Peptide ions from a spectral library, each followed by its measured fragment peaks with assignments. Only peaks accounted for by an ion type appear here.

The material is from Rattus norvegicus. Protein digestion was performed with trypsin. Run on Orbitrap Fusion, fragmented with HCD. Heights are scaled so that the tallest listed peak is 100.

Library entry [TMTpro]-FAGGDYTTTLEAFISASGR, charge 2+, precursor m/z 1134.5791
(120.0811 16) (F immonium)
(136.0759 10) (Y immonium)
(158.0926 16) (y1-NH3)
(175.1192 17) (y1)
(215.1144 6) (y2-NH3)
(243.1342 6) (internal-LE)
(302.1460 11) (y3-NH3)
(305.2146 41) (tag ion)
(319.1727 7) (y3)
(390.2098 13) (y4)
(424.2881 68) (a1)
(452.2832 100) (b1)
(460.2156 7) (y5-NH3)
(477.2417 26) (y5)
(495.3253 6) (a2)
(523.3206 35) (b2)
(580.3420 11) (b3)
(590.3267 10) (y6)
(637.3629 7) (b4)
(737.3950 13) (y7)
(752.3906 60) (b5)
(808.4321 51) (y8)
(915.4557 11) (b6)
(916.4583 11) (b6 M+1)
(937.4743 9) (y9)
(1016.5021 7) (b7)
(1017.5042 9) (b7 M+1)
(1050.5593 7) (y10)
(1051.5604 8) (y10 M+1)
(1151.6061 6) (y11)
(1252.6542 8) (y12)
(1253.6562 10) (y12 M+1)
(1353.6990 5) (y13)
(1516.7644 30) (y14)
Confidence: 99%